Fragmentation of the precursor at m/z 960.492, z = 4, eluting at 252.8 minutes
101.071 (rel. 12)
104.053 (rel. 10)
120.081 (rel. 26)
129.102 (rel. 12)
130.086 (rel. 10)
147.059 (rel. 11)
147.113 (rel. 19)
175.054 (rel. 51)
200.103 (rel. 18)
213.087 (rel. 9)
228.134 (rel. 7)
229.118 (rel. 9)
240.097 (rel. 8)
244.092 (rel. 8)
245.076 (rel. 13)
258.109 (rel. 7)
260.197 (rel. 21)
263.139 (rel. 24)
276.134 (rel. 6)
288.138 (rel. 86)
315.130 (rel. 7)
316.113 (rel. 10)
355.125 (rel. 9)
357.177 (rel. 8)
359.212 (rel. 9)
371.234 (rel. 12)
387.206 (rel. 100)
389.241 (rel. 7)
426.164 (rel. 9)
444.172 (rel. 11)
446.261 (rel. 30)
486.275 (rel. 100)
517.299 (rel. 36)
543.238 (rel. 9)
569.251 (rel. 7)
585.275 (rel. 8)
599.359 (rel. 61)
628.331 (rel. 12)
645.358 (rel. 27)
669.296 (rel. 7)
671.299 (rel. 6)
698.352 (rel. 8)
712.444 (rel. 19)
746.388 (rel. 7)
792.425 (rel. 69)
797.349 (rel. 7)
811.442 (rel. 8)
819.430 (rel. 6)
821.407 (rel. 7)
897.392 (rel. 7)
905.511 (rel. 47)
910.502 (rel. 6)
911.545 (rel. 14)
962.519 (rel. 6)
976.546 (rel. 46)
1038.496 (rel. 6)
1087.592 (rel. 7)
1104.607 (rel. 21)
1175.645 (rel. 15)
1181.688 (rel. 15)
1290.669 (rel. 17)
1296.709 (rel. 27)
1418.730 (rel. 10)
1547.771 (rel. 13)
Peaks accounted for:
101.071 → immonium Q
104.053 → immonium M
120.081 → immonium F
129.102 → y1-H2O
130.086 → y1-NH3
147.059 → a1
147.113 → y1
175.054 → b1
200.103 → internal QA
213.087 → internal DP
228.134 → internal QV
229.118 → internal ID
240.097 → internal EQ-H2O
244.092 → internal QD
245.076 → internal DE
258.109 → internal EQ
260.197 → y2
276.134 → internal FQ
288.138 → b2
315.130 → internal QDA
316.113 → internal DEA
357.177 → internal QVE
359.212 → a3
387.206 → b3
389.241 → y3
444.172 → internal DEAQ
446.261 → y4
486.275 → b4
517.299 → y5
599.359 → b5
628.331 → y6-NH3
645.358 → y6
712.444 → b6
746.388 → b13-NH3^2
792.425 → y7
905.511 → y8
911.545 → b8
976.546 → y9
1104.607 → y10
1175.645 → y11
1181.688 → b10
1290.669 → y12
1296.709 → b11
1418.730 → y13
1547.771 → y14
Peptide candidates: {"[+43.0058]-MLVVLLQANRDPDAGIDEAQVEQDAQALFQAGELK": "99%"}
Modifications: carbamylation on the N-terminus; Monoisotopic mass: 3837.9207 Da; Share of listed intensity explained: 87%; Protein match: Annexin A5 (ANXA5, P08758); Protein positions: 152-186; Protein's organism: Homo sapiens; Observed mass: 3837.939 Da; Order not shown by the fragments: Q7-A8, N9-R10, P12-V21

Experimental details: organism=Homo sapiens. Sample conditions: material: cell line; strain: SNU119. For digestion, trypsin was used. MS2 fragmentation method: HCD.